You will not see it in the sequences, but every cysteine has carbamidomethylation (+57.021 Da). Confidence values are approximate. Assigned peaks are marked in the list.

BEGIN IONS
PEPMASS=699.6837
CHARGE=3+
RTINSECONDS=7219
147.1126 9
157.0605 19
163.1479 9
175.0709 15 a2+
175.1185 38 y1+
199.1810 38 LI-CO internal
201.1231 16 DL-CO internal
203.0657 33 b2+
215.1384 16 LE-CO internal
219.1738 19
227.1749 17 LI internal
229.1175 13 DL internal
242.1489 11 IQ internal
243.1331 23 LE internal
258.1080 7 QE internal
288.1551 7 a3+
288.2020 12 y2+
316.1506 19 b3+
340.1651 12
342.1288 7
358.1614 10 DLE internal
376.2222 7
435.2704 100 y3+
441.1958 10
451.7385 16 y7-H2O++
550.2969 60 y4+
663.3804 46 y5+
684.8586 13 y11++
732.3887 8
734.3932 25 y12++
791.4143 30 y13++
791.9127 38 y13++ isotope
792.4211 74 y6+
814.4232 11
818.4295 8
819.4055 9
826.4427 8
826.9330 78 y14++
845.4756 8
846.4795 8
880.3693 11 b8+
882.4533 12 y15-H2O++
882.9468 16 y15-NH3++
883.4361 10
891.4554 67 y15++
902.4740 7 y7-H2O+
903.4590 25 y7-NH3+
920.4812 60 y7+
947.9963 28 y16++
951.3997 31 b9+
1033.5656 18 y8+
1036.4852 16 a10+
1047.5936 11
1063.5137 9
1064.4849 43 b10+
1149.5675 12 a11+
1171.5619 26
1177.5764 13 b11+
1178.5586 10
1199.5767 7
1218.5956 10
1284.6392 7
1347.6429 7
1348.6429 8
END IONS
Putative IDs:
  SDLEANVEALIQEIDFLR with a sodium ion in place of a proton (+21.982 Da); the site is not settled [0.90]
Observed mass: 2096.029 Da

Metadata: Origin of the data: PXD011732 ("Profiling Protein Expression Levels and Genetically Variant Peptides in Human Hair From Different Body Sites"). The sample derives from Homo sapiens. Hair shafts were rinsed and heated overnight in sodium dodecanoate buffer with dithioerythritol, alkylated with iodoacetamide, and detergent was removed by ethyl acetate extraction; trypsin digestion; nanoLC-MS/MS on a Q Exactive Orbitrap. The sample was digested using trypsin. Fragmentation: HCD; instrument: Q Exactive.